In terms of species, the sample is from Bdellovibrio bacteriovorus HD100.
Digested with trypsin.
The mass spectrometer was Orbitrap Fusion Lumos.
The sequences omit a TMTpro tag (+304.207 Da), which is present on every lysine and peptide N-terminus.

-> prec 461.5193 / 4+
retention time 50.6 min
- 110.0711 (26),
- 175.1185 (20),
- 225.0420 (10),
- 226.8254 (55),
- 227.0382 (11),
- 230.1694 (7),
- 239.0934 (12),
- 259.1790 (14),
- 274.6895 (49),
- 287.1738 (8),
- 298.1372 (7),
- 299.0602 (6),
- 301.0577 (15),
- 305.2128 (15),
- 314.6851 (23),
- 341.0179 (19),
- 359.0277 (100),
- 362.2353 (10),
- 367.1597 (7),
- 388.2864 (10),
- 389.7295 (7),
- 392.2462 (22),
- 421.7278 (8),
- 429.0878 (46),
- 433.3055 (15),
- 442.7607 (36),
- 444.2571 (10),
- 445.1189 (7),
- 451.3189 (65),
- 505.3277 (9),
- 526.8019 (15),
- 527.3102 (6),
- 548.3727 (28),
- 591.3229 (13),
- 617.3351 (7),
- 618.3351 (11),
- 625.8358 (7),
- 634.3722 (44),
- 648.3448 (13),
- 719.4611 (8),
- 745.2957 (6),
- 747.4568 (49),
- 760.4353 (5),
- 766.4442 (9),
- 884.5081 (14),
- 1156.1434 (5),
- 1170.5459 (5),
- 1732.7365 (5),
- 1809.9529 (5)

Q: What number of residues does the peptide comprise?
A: The peptide has 11 residues.

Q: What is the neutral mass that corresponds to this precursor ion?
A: (m/z − 1.00728) × 4 = 1842.048 Da.

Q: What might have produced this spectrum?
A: SIEIHPAENPK
Probability: 0.99
Runners-up: n/a

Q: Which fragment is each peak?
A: 110.0711 imm H, 274.6895 y(2)++, 298.1372 PAE internal, 305.2128 intact tag, 392.2462 b(1), 433.3055 y(1)-H2O, 442.7607 b(5)++, 451.3189 y(1), 505.3277 b(2), 526.8019 b(7)++, 548.3727 y(2), 591.3229 b(8)++, 634.3722 b(3), 648.3448 b(9)++, 719.4611 a(4), 747.4568 b(4), 884.5081 b(5)

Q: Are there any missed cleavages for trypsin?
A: No missed cleavages.

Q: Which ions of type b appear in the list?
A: b1, b2, b3, b4, b5, b7, b8 and b9.

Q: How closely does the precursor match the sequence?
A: The deviation from the calculated m/z of 461.5197 is -0.8 ppm.

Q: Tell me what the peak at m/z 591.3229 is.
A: m/z 591.3229 represents b(8)++, namely the first 8 residues (SIEIHPAE), charge 2+.